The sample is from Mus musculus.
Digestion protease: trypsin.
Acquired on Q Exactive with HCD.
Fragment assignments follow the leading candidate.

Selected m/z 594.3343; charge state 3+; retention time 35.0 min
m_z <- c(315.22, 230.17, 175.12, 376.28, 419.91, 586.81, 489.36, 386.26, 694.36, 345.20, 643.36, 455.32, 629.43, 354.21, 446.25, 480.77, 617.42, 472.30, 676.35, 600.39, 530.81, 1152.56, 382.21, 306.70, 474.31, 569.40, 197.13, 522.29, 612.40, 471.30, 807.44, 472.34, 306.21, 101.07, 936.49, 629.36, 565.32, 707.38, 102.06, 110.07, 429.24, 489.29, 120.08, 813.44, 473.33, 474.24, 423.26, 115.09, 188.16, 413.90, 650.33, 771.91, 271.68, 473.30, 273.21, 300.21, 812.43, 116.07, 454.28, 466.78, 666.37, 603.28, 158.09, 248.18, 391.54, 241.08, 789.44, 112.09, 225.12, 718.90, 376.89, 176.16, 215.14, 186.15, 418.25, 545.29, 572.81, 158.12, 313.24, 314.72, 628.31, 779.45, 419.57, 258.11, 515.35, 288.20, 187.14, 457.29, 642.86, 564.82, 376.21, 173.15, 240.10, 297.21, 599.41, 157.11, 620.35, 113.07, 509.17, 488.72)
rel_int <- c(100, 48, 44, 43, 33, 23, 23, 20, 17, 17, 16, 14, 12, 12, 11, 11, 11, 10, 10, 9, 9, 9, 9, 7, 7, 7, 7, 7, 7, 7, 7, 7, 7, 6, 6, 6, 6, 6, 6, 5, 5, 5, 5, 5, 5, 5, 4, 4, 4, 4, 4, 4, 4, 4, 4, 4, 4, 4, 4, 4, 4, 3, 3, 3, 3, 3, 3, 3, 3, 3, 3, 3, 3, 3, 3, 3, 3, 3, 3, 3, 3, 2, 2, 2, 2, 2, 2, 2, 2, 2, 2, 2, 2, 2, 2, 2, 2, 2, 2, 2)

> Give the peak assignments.
ion	m/z
y1 +R	175.12
y3 +PK[TMT6plex]	629.43
y3^2+	315.22
y5^2+ +TD	423.26
y10^2+	718.90
b1 +[TMT6plex]-D	345.20
b2 +T	446.25
b4 +FT	694.36
b5 +I	807.44
b6 +E	936.49
b8 +TD	1152.56
y1-18	157.11
y1-17	158.09
y2-17	515.35
y3-17	612.40
y3-17^2+	306.70
b4-18	676.35
b5-18	789.44
a2	418.25
a3	565.32
a4	666.37
a5	779.45
immonium E	102.06
immonium R-17	112.09
immonium F	120.08
whole tag	230.17

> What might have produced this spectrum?
#1 [TMT6plex]-DTFTIETDPK[TMT6plex]R (almost certain)

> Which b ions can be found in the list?
b1, b2, b4, b5, b6 and b8.

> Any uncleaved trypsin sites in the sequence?
After K10; 1 in total.

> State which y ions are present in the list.
y1, y3, y5 and y10.